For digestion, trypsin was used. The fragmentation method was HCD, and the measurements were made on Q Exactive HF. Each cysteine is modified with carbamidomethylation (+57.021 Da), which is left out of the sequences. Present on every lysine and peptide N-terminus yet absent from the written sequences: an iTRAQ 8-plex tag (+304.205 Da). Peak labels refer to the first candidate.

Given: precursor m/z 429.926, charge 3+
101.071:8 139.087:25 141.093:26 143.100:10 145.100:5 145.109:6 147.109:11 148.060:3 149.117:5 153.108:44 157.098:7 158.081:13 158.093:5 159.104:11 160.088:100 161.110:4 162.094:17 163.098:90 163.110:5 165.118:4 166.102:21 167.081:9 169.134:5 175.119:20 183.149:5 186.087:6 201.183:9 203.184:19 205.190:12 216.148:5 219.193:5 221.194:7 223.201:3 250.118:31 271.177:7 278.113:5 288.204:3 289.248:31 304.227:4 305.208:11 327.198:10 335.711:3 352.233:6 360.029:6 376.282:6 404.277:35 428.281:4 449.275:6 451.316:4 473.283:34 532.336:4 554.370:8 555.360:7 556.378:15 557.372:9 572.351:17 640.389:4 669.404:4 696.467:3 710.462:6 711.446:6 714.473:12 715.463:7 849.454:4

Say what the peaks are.
175.119 y1 +R, 288.204 y2 +I, 473.283 y4 +GQ, 572.351 y5 +V, 669.404 y6 +P, 404.277 b1 +V, 532.336 b2 +Q, 158.093 y1-NH3, 271.177 y2-NH3, 376.282 a1, 101.071 Q immonium

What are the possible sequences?
VQSPVGQIR
Confidence: almost certain

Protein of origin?
Chloroplastic outer envelope membrane protein homolog (MAE_39210, B0JQ19), residues 632 to 640.

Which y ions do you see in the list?
y1, y2, y4, y5 and y6.

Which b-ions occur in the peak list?
b1 and b2.